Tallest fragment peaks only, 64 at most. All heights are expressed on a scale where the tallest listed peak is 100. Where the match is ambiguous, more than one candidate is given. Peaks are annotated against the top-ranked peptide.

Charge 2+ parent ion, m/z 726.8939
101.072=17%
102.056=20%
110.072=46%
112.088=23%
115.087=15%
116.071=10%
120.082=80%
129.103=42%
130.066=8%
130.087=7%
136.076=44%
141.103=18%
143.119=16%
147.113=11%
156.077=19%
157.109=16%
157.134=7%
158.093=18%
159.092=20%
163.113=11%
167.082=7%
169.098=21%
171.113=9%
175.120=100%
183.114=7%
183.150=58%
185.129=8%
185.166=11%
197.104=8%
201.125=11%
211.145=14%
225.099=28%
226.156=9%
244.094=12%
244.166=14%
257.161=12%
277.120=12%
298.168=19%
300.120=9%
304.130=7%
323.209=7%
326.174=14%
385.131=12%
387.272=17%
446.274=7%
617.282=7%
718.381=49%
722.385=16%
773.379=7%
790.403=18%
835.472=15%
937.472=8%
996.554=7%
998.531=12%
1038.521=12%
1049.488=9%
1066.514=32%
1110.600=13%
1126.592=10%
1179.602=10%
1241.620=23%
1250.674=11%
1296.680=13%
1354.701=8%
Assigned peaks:
y1 175.120
y3 387.272
y8 996.554
y9 1110.600
y10 1296.680
b6 790.403
b7 937.472
b8 1066.514
b9 1179.602
y1-18 157.109
y1-17 158.093
y2-17 257.161
b6-17 773.379
b8-17 1049.488
a8 1038.521
precursor-17(2+) 718.381
E immonium 102.056
R-17 immonium 112.088
F immonium 120.082
Y immonium 136.076
W immonium 159.092
Putative IDs: {"RWNGYLFELVR": "almost certain, 99%"}
Modified residues: none | Formula: C69H101N19O16 | Share of listed intensity explained: 45% | From protein: Histidine-rich glycoprotein (hrg, A0A915VF08) | Species: Equus caballus | Neutral mass: 1451.773 Da

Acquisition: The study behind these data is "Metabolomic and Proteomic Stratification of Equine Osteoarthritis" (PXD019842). Source organism: Equus caballus. Sample conditions: material: synovial fluid; extract: native (no depletion). Digest: trypsin. The spectra were recorded on Q Exactive.